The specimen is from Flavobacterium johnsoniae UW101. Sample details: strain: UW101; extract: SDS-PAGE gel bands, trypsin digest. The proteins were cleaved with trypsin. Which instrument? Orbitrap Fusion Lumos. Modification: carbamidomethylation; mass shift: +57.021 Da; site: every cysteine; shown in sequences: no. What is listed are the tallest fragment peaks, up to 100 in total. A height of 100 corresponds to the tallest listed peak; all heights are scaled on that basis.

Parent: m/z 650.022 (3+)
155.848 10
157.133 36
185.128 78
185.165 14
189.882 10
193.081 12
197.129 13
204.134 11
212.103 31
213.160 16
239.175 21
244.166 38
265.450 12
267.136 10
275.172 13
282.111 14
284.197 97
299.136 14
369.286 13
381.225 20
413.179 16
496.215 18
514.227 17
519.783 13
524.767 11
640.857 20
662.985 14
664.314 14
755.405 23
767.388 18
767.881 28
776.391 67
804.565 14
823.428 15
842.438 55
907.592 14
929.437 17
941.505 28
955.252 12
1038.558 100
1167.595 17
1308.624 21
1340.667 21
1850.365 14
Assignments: 157.133 [a2], 185.128 [b2], 185.165 [int(VL-CO)], 197.129 [int(PV)], 212.103 [int(PN)], 213.160 [int(VL)], 244.166 [y2], 284.197 [b3], 299.136 [int(PNS)], 381.225 [y3], 413.179 [int(PNSN)], 514.227 [int(PNSNT)], 519.783 [y10^2], 755.405 [y7], 767.388 [y15-H2O^2], 767.881 [y15-NH3^2], 776.391 [y15^2], 842.438 [y8], 941.505 [y9], 1038.558 [y10]
ID: LAVLPNSNTPVSSTSVHPK
ID confidence: 0.99
Modified residues: none | Elemental formula: C85H142N24O28 | Matched intensity: 67% | Cleavages seen: 9 of 18 | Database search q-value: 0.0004 | Taxon: Flavobacterium johnsoniae | Peptide ends: one end was not made by the enzyme | Residues whose order the peaks leave open: L1-A2, P5-T9, S13-V16, P18-K19